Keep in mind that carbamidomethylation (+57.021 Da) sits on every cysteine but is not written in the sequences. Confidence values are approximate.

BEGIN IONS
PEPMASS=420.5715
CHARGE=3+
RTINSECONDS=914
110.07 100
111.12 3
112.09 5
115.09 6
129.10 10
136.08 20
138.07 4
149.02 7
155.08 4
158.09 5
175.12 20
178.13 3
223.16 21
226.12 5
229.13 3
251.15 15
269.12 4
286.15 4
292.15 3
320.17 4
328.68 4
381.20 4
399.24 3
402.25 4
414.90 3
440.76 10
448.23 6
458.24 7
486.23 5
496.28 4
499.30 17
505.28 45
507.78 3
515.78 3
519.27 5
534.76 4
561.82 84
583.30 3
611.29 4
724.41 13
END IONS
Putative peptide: HLERPQPGVAR, 99%
Molecular formula: C54H90N20O15 | Precursor mass error: +2.6 ppm | Backbone bonds with an ion: 9 of 10 | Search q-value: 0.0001
Identified fragments:
mz,ion
110.07,imm. H
112.09,imm. R-NH3
155.08,PG internal
158.09,y1-NH3
175.12,y1
223.16,a2
226.12,PQ internal
229.13,y2-NH3
251.15,b2
286.15,ER internal
381.20,b6 2+
399.24,LER internal
402.25,y4
414.90,precursor-NH3 3+
440.76,y8 2+
458.24,b8 2+
496.28,y9-H2O 2+
499.30,y5
505.28,y9 2+
507.78,b9 2+
519.27,b4-NH3
561.82,y10 2+
724.41,y7

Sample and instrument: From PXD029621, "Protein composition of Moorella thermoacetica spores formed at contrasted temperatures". The sample under study is from Moorella thermoacetica ATCC 39073. Sample conditions: strain: ATCC 39073; material: spores; treatment: sporulation at 55 °C; medium: meat liver agar; extract: total spore protein extract. Proteolysis: trypsin. Measured on Exactive Plus (HCD).